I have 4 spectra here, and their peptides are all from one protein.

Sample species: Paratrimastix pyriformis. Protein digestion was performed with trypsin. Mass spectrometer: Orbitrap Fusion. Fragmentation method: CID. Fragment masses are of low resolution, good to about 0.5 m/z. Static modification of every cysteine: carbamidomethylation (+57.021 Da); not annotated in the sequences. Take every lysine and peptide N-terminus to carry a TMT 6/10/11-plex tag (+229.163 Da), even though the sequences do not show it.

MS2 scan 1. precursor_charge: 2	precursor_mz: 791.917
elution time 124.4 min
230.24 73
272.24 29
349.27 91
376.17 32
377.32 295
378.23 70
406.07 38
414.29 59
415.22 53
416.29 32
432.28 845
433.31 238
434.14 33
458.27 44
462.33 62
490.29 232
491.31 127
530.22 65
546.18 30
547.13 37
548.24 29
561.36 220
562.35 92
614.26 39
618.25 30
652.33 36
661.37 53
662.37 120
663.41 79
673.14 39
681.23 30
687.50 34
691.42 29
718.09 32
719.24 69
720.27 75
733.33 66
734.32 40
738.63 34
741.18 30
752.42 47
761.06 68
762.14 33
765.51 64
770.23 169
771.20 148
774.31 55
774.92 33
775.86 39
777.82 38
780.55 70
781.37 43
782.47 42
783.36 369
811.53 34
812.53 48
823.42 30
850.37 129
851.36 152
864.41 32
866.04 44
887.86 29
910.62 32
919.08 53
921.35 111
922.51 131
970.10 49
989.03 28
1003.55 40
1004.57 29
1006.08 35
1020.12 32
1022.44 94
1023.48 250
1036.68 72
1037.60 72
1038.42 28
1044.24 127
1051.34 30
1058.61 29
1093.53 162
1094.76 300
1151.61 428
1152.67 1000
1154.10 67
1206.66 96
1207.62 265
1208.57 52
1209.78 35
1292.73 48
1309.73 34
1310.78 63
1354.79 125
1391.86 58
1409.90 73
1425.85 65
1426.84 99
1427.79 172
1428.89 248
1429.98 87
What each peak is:
m/z 432.28: y4
m/z 733.33: y6 +WD
m/z 864.41: y7 +M
m/z 921.35: y8 +G
m/z 1022.44: y9 +T
m/z 1093.53: y10 +A
m/z 1206.66: y11 +L
m/z 377.32: b1 +F
m/z 490.29: b2 +L
m/z 561.36: b3 +A
m/z 662.37: b4 +T
m/z 850.37: b6 +GM
m/z 1036.68: b7 +W
m/z 1151.61: b8 +D
m/z 1309.73: b10 +GT
m/z 414.29: y4-H2O
m/z 530.22: y5-NH3
m/z 349.27: a1
m/z 462.33: a2
m/z 691.42: a5
m/z 783.36: precursor-H2O++
m/z 378.23: b1 isotope
m/z 433.31: y4 isotope
m/z 562.35: b3 isotope
m/z 734.32: y6 isotope
Possible peptides:
1. FLATGMWDGTVR	almost certain

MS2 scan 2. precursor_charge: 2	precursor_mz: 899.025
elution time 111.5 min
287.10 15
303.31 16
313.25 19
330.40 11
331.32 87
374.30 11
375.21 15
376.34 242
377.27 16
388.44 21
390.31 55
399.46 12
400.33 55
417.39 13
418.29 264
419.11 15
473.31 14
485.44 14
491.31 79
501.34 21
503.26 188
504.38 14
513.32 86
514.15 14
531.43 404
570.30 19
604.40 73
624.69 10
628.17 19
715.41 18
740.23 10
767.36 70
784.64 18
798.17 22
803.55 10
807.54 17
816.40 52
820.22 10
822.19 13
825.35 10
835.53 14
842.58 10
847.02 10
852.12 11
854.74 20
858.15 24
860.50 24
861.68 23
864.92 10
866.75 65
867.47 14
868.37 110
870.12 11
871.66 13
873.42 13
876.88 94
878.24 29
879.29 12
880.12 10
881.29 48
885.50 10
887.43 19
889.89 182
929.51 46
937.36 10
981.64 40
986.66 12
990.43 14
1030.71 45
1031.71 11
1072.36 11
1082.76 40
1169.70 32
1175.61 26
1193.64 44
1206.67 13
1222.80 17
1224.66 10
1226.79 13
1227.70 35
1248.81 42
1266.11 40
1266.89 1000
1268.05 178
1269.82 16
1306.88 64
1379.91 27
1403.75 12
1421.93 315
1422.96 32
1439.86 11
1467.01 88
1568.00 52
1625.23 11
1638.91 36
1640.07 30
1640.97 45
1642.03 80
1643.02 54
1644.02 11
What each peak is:
m/z 376.34: y1 +K
m/z 604.40: y3 +ID
m/z 767.36: y4 +Y
m/z 868.37: y5 +T
m/z 981.64: y6 +L
m/z 1082.76: y7 +T
m/z 1169.70: y8 +S
m/z 1266.89: y9 +P
m/z 1379.91: y10 +I
m/z 1467.01: y11 +S
m/z 331.32: b1 +T
m/z 418.29: b2 +S
m/z 531.43: b3 +I
m/z 816.40: b6 +PST
m/z 929.51: b7 +L
m/z 1030.71: b8 +T
m/z 1193.64: b9 +Y
m/z 1306.88: b10 +I
m/z 1421.93: b11 +D
m/z 1248.81: y9-H2O
m/z 400.33: b2-H2O
m/z 513.32: b3-H2O
m/z 1175.61: b9-H2O
m/z 390.31: a2
m/z 503.26: a3
m/z 889.89: precursor-H2O++
m/z 377.27: y1 isotope
m/z 419.11: b2 isotope
m/z 514.15: b3-H2O isotope
m/z 1031.71: b8 isotope
m/z 1268.05: y9 isotope
m/z 1422.96: b11 isotope
Possible peptides:
1. TSIPSTLTYIDK	almost certain

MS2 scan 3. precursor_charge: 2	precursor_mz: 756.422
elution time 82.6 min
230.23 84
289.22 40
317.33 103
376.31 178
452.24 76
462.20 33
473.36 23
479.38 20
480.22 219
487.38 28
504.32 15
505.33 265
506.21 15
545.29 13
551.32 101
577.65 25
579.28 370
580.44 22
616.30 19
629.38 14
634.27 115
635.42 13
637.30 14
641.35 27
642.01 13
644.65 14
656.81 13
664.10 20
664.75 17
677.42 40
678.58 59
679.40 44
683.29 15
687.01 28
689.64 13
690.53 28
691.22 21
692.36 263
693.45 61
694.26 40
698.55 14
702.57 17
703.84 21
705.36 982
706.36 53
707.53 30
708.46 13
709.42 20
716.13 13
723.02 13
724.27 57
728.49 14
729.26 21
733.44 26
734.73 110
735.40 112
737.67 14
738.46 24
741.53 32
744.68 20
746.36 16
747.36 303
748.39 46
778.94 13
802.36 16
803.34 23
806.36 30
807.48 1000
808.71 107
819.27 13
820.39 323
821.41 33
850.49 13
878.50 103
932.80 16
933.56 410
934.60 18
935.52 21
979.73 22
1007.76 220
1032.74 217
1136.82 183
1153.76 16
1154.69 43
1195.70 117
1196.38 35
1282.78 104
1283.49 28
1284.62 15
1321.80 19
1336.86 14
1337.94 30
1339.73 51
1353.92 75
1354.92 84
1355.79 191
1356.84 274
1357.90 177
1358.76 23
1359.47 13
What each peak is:
m/z 376.31: y1 +K
m/z 505.33: y2 +E
m/z 634.27: y3 +E
m/z 705.36: y4 +A
m/z 820.39: y5 +D
m/z 933.56: y6 +I
m/z 1032.74: y7 +V
m/z 1195.70: y8 +Y
m/z 317.33: b1 +S
m/z 480.22: b2 +Y
m/z 579.28: b3 +V
m/z 692.36: b4 +I
m/z 807.48: b5 +D
m/z 878.50: b6 +A
m/z 1007.76: b7 +E
m/z 1136.82: b8 +E
m/z 487.38: y2-H2O
m/z 803.34: y5-NH3
m/z 462.20: b2-H2O
m/z 289.22: a1
m/z 452.24: a2
m/z 551.32: a3
m/z 747.36: precursor-H2O++
m/z 506.21: y2 isotope
m/z 580.44: b3 isotope
m/z 635.42: y3 isotope
m/z 693.45: b4 isotope
m/z 706.36: y4 isotope
m/z 821.41: y5 isotope
m/z 934.60: y6 isotope
Possible peptides:
1. SYVIDAEEK	almost certain

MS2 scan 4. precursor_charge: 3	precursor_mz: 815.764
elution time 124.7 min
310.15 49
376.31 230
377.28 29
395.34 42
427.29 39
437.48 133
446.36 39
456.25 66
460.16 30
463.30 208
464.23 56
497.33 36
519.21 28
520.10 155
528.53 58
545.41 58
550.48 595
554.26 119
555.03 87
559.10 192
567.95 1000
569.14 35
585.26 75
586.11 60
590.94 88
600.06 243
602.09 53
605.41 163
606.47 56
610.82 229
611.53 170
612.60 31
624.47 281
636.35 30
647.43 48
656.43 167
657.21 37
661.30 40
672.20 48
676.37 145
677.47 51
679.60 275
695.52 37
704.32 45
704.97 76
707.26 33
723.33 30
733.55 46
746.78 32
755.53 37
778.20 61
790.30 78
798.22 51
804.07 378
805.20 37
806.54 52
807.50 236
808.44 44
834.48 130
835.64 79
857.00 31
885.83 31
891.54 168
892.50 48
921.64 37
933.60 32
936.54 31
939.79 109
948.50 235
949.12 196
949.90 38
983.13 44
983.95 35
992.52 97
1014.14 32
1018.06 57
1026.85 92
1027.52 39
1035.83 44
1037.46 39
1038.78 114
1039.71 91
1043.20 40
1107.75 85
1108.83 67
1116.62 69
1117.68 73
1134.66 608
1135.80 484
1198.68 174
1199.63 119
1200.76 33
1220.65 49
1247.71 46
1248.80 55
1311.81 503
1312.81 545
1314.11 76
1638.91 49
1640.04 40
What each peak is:
m/z 376.31: y1 +K
m/z 463.30: y2 +S
m/z 550.48: y3 +S
m/z 679.60: y4 +E
m/z 807.50: y5 +Q
m/z 936.54: y6 +E
m/z 1134.66: y8 +PT
m/z 567.95: y8++
m/z 1247.71: y9 +L
m/z 624.47: y9++
m/z 704.32: y10++ +C
m/z 857.00: y13++ +TGF
m/z 605.41: b3 +YLV
m/z 676.37: b4 +A
m/z 733.55: b5 +G
m/z 834.48: b6 +T
m/z 891.54: b7 +G
m/z 1038.78: b8 +F
m/z 520.10: b8++
m/z 1198.68: b9 +C
m/z 600.06: b9++
m/z 1311.81: b10 +L
m/z 656.43: b10++
m/z 755.53: b12++ +PT
m/z 1638.91: b13 +E
m/z 948.50: b15++ +QE
m/z 1116.62: y8-H2O
m/z 590.94: b9-H2O++
m/z 647.43: b10-H2O++
m/z 939.79: b15-H2O++
m/z 1026.85: b17-H2O++ or y17++
m/z 377.28: y1 isotope
m/z 464.23: y2 isotope
m/z 606.47: b3 isotope
m/z 677.47: b4 isotope
m/z 808.44: y5 isotope
m/z 835.64: b6 isotope
m/z 892.50: b7 isotope
m/z 1039.71: b8 isotope
m/z 1135.80: y8 isotope
m/z 1199.63: b9 isotope
m/z 1640.04: b13 isotope
Possible peptides:
1. YLVAGTGFCLPTEQESSK	almost certain

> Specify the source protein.
DNA damage-binding protein 1 (PAPYR_6140, A0ABQ8UL21).

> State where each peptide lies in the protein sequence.
SYVIDAEEK (189-197), TSIPSTLTYIDK (307-318), FLATGMWDGTVR (605-616), YLVAGTGFCLPTEQESSK (873-890).

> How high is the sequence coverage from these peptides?
Residue count: 51 covered of 1175 total (4%).